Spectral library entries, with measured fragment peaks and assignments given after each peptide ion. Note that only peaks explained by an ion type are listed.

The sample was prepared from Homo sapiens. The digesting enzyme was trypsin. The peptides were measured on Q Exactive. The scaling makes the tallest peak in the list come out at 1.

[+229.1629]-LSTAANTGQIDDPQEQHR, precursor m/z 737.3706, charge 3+
110.071|0.14 = immonium H
158.092|0.09 = y1-NH3
159.076|0.05 = internal-TG
175.119|0.34 = y1
186.087|0.10 = internal-AN
198.087|0.06 = internal-NT-H2O
216.097|0.05 = internal-NT
226.118|0.11 = internal-PQ
230.170|0.64 = cleaved tag
295.151|0.06 = y2-NH3
312.177|0.09 = y2
315.259|0.08 = a1
343.254|0.16 = b1
355.161|0.05 = internal-PQE
397.698|0.06 = y6++
430.285|0.13 = b2
440.235|0.14 = y3
483.218|0.05 = internal-PQEQ
503.338|0.07 = a3
513.322|0.11 = b3-H2O
531.333|0.30 = b3
569.279|0.10 = y4
574.375|0.10 = a4
584.359|0.09 = b4-H2O
602.370|0.66 = b4
620.277|0.05 = internal-PQEQH
645.412|0.05 = a5
673.407|0.49 = b5
680.309|0.04 = y5-NH3
697.336|0.09 = y5
759.456|0.06 = a6
777.362|0.12 = y6-NH3
787.449|0.30 = b6
794.388|1.00 = y6
888.495|0.04 = b7
909.415|0.07 = y7
945.519|0.08 = b8
1024.441|0.09 = y8
1073.574|0.05 = b9
1137.528|0.05 = y9
Match confidence: firm, 99%

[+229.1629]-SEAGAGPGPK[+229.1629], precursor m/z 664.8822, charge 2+
155.081|0.07 = internal-GP
230.170|1.00 = cleaved tag
283.140|0.02 = internal-GAGP
289.207|0.11 = a1
317.202|0.26 = b1
376.275|0.12 = y1
418.249|0.20 = a2
428.233|0.03 = b2-H2O
446.244|0.45 = b2
455.318|0.02 = y2-H2O
473.328|0.44 = y2
489.286|0.09 = a3
517.281|0.19 = b3
530.349|0.15 = y3
546.308|0.03 = a4
556.291|0.02 = b4-H2O
574.302|0.42 = b4
617.344|0.24 = a5
627.325|0.02 = b5-H2O
627.401|0.49 = y4
645.339|0.34 = b5
655.875|0.03 = p-H2O++
674.363|0.05 = a6
684.354|0.03 = b6-H2O
684.422|0.35 = y5
702.361|0.43 = b6
755.460|0.11 = y6
799.409|0.04 = b7
812.481|0.16 = y7
828.438|0.03 = a8
838.425|0.04 = b8-H2O
856.433|0.16 = b8
883.519|0.09 = y8
994.543|0.02 = y9-H2O
1012.557|0.03 = y9
Match confidence: firm, 99%